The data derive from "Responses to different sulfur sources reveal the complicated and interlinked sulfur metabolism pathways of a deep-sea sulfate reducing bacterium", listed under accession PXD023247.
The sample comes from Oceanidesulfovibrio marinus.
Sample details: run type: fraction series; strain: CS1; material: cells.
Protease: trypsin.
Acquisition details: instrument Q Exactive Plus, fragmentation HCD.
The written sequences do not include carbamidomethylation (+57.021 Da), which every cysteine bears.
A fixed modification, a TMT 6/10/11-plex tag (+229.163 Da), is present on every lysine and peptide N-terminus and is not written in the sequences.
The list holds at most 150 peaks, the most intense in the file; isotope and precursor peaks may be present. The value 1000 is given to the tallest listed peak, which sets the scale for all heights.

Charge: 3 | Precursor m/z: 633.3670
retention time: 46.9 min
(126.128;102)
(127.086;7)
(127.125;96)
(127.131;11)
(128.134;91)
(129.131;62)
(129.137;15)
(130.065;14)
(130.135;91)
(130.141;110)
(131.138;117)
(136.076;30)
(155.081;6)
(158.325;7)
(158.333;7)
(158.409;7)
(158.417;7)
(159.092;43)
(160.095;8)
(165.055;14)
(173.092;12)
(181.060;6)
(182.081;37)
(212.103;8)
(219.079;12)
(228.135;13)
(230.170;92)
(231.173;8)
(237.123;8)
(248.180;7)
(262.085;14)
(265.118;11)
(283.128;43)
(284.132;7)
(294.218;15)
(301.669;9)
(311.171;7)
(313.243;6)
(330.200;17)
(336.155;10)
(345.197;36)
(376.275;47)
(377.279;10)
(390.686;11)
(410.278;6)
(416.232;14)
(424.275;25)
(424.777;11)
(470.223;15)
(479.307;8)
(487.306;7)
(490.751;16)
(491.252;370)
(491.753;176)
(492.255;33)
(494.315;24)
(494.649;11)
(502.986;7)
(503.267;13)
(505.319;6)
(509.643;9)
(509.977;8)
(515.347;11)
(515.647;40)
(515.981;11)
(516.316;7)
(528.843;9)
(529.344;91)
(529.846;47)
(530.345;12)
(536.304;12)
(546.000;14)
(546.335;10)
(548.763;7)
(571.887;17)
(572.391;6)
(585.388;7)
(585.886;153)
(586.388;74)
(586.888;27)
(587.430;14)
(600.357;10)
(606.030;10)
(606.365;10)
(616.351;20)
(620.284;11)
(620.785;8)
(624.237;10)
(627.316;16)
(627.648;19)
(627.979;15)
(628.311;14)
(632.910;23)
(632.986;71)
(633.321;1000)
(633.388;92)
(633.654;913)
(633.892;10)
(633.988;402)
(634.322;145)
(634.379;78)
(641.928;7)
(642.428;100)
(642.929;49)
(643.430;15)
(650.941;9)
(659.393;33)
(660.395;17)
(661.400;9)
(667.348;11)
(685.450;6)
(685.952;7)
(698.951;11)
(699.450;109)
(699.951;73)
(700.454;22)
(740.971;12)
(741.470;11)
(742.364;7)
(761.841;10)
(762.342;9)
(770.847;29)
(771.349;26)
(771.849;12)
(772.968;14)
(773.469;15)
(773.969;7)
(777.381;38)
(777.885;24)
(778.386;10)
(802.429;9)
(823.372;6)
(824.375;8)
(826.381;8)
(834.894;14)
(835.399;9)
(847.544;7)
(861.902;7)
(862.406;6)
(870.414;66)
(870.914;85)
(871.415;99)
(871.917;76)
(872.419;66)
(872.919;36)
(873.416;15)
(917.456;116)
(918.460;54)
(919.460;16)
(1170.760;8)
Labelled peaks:
182.081	y_1 +Y
283.128	y_2 +T
587.430	b_1 +K
294.218	b_1++
847.544	b_3 +PY
424.275	b_3++
529.344	b_5++ +PL
1170.760	b_6 +L
585.886	b_6++
642.428	b_7++ +L
699.450	b_8++ +N
772.968	b_9++ +M[Oxidation]
265.118	y_2-H2O
336.155	y_3-H2O
136.076	imm(Y)
230.170	cleaved tag
126.128	reporter ion
127.125	reporter ion
127.131	reporter ion
128.134	reporter ion
129.131	reporter ion
129.137	reporter ion
130.135	reporter ion
130.141	reporter ion
131.138	reporter ion
231.173	cleaved tag isotope
284.132	y_2 isotope
424.777	b_3++ isotope
529.846	b_5++ isotope
530.345	b_5++ 2nd isotope
586.388	b_6++ isotope
586.888	b_6++ 2nd isotope
642.929	b_7++ isotope
643.430	b_7++ 2nd isotope
699.951	b_8++ isotope
700.454	b_8++ 2nd isotope
773.469	b_9++ isotope
773.969	b_9++ 2nd isotope
Proposed peptides:
#1 KPYPLLLNM[Oxidation]ATY (99%)
PTMs: oxidation on M9
Chemical formula: C84[13C]8H146N16[15N]2O22S
Intensity explained: 26%
Bond coverage: 9 of 11
Cleavage: one end was not made by the enzyme